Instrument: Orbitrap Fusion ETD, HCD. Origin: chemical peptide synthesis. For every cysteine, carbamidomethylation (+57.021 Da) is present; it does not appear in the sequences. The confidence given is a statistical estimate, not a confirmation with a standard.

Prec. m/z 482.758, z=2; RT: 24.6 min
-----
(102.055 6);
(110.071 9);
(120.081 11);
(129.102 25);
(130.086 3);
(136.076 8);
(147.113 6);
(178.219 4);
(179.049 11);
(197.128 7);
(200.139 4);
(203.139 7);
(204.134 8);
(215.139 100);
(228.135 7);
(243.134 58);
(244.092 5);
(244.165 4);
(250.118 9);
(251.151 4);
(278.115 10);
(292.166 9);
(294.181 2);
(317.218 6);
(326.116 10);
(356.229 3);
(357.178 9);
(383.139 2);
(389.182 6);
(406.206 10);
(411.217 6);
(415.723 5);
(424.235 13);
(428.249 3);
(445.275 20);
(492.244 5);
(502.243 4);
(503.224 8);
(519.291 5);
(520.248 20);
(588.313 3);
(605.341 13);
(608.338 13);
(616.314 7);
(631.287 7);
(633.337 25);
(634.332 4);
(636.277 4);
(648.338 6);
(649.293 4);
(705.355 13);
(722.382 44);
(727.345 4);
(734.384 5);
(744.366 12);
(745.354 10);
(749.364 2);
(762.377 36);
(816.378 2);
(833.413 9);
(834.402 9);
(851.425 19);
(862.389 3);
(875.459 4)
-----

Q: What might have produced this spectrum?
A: LENYKNLA
Reliability: 99%
Other contenders: nothing close

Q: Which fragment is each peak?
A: imm(E) = 102.055; imm(Y) = 136.076; NL-CO internal = 200.139; y(2) = 203.139; a(2) = 215.139; NL internal = 228.135; b(2) = 243.134; EN internal = 244.092; NY-CO internal = 250.118; NY internal = 278.115; YK internal = 292.166; KNL internal = 356.229; b(3) = 357.178; NYK internal = 406.206; y(4)-NH3 = 428.249; y(4) = 445.275; YKNL internal = 519.291; NYKN internal = 520.248; y(5) = 608.338; b(5) = 648.338; y(6)-NH3 = 705.355; y(6) = 722.382; a(6) = 734.384; b(6)-H2O = 744.366; b(6)-NH3 = 745.354; b(6) = 762.377; y(7)-H2O = 833.413; y(7)-NH3 = 834.402; y(7) = 851.425; b(7) = 875.459

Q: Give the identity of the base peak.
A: m/z 215.139 = a(2); the first 2 residues (LE), charge 1+, minus CO.